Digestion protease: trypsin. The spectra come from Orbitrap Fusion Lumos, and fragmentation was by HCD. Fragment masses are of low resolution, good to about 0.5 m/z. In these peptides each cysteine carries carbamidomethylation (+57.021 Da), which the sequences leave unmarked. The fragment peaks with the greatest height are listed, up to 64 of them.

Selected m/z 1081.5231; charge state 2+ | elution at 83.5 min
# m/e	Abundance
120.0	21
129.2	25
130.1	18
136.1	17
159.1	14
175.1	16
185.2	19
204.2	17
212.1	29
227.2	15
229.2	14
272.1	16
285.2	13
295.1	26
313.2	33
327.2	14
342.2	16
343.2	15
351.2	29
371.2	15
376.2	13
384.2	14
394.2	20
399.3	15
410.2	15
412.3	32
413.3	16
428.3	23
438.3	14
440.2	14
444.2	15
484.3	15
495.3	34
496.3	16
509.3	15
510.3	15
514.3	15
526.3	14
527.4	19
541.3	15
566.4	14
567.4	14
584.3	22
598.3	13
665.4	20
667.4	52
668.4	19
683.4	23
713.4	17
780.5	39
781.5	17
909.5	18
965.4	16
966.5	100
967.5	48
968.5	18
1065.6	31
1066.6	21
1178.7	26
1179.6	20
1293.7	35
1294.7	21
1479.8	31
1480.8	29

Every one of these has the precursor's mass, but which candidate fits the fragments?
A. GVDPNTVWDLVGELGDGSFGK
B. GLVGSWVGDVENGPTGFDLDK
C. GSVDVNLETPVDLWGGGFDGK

Choose A, GVDPNTVWDLVGELGDGSFGK. b and y ions matched in the spectrum: 15 for A, 2 for B and 2 for C.

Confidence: confident
Fragment ions:
120.0  imm. F
129.2  a2 or y1-H2O
159.1  imm. W
204.2  y2
272.1  b3
351.2  y3 or b4-H2O
438.3  y4
495.3  y5
566.4  b6-H2O
584.3  b6
665.4  b7-H2O
667.4  y7
668.4  y7 M+1
683.4  b7
780.5  y8
781.5  y8 M+1
909.5  y9
966.5  y10
967.5  y10 M+1
1065.6  y11
1066.6  y11 M+1
1178.7  y12
1293.7  y13
1294.7  y13 M+1
1479.8  y14
1480.8  y14 M+1